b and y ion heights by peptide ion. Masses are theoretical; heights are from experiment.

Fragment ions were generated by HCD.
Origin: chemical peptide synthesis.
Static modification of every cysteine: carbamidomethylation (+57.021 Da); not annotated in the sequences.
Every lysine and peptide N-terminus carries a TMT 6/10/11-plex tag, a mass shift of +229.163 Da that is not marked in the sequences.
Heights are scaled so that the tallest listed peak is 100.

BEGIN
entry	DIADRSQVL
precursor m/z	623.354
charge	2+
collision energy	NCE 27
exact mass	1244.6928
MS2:
231.170  11 y2
345.197  46 b1
400.727  28 b5++
444.243  13 b6++
458.281  10 b2
508.272  26 b7++
529.318  12 b3
557.806  100 b8++
602.362  71 y5
644.345  68 b4
788.426  12 y7
901.510  30 y8
END

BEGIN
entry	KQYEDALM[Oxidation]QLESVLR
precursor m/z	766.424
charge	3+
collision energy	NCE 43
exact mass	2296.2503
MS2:
175.119  37 y1
288.203  5 y2
294.218  7 b1++
358.247  11 b2++
387.271  4 y3
439.779  8 b3++
474.303  19 y4
504.300  11 b4++
552.808  2 y9++
561.813  100 b5++
587.428  4 b1
597.332  33 b6++
603.346  6 y5
653.874  19 b7++
715.487  2 b2
716.430  7 y6
727.392  3 b8++
791.421  1 b9++
844.489  6 y7
1122.620  5 b5
1193.657  2 b6
END

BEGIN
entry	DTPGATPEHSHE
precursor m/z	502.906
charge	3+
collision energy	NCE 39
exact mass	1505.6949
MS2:
148.060  17 y1
285.119  32 y2
345.197  27 b1
368.156  26 y6++
372.151  17 y3
446.245  56 b2
509.210  19 y4
600.319  100 b4
638.253  9 y5
671.356  67 b5
735.306  38 y6
772.404  8 b6
END

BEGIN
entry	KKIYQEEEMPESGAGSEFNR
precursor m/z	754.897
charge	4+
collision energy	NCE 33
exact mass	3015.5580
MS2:
175.119  8 y1
289.162  3 y2
436.230  9 y3
450.302  2 b5+++
472.847  2 b2++
493.316  8 b6+++
529.389  5 b3++
536.331  23 b7+++
565.273  5 y4
575.760  20 y11++
579.345  91 b8+++
587.428  2 b1
610.920  4 b4++
623.025  31 b9+++
652.305  6 y5
655.376  1 b10+++
674.950  4 b5++
698.390  8 b11+++
709.326  31 y6
739.471  9 b6++
746.408  5 b13+++
780.363  11 y7
803.992  26 b7++
837.385  22 y8
868.513  100 b8++
924.417  37 y9
934.034  48 b9++
1047.081  3 b11++
1053.460  11 y10
1119.108  1 b13++
1150.512  27 y11
1281.553  1 y12
END

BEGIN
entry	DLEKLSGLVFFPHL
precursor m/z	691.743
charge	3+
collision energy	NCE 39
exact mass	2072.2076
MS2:
269.161  32 y2
345.197  7 b1
366.214  22 y3
458.281  2 b2
472.794  8 b4++
513.282  1 y4
529.337  6 b5++
572.853  8 b6++
601.363  53 b7++
657.905  100 b8++
707.440  83 b9++
780.974  29 b10++
854.508  4 b11++
1201.719  1 b7
1314.803  1 b8
1413.872  1 b9
END

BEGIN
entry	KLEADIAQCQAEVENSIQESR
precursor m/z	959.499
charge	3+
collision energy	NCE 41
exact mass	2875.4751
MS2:
175.119  7 y1
262.151  11 y2
294.218  2 b1++
350.760  2 b2++
391.194  2 y3
415.281  10 b3++
450.800  4 b4++
508.313  100 b5++
519.252  4 y4
564.855  15 b6++
587.428  7 b1
600.374  15 b7++
632.336  3 y5
664.403  9 b8++
700.512  2 b2
719.368  4 y6
744.418  2 b9++
808.448  2 b10++
829.555  4 b3
833.411  8 y7
900.592  2 b4
962.454  7 y8
1015.619  21 b5
1061.522  7 y9
1128.703  4 b6
1190.565  5 y10
1199.740  4 b7
1261.602  5 y11
1327.799  2 b8
1389.661  2 y12
1549.691  2 y13
END

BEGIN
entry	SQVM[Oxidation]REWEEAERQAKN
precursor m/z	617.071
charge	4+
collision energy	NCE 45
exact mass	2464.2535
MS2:
133.061  16 y1
317.202  32 b1
423.261  15 y5++
445.261  100 b2
490.319  24 y2
523.301  24 y7++
544.329  67 b3
561.356  22 y3
587.823  22 y8++
592.306  8 y12+++
646.319  6 b8++
652.344  12 y9++
689.414  16 y4
691.365  4 b4
710.840  5 b9++
745.383  13 y10++
809.905  11 y11++
END

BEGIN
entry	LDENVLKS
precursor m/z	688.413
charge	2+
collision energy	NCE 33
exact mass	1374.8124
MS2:
343.254  31 b1
458.281  59 b2
463.308  30 y2
576.392  26 y3
587.324  20 b3
635.892  100 b7++
675.460  13 y4
701.367  20 b4
789.503  15 y5
800.435  21 b5
913.519  13 b6
918.546  27 y6
1033.573  21 y7
END